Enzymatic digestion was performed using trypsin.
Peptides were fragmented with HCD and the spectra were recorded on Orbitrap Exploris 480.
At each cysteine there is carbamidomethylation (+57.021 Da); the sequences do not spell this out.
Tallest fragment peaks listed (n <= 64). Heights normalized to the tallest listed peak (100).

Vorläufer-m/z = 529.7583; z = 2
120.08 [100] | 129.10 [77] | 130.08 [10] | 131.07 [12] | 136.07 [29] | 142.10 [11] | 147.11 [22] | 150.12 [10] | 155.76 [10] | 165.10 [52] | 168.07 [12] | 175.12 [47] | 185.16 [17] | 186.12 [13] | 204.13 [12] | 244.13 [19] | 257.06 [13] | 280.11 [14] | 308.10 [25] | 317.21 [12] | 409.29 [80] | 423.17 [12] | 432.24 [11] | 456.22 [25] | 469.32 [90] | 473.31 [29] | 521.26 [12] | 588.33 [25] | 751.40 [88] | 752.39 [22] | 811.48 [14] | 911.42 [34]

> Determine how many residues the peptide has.
8 residues.

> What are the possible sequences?
1. FCYDGLKR: 0.98

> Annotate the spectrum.
120.08 immonium F, 751.40 y6, 175.12 y1, 911.42 y7, 136.07 immonium Y, 473.31 y4, 588.33 y5, 308.10 b2, 456.22 y7^2, 280.11 a2

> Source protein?
NADH dehydrogenase [ubiquinone] iron-sulfur protein 1, mitochondrial (EMB1467, Q9FGI6), residues 334 to 341; it is shared, with other genes numbering 5.

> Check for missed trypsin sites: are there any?
Yes, 1; the enzyme did not cut after K7.

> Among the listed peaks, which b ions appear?
b2.

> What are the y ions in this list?
y1, y4, y5, y6 and y7.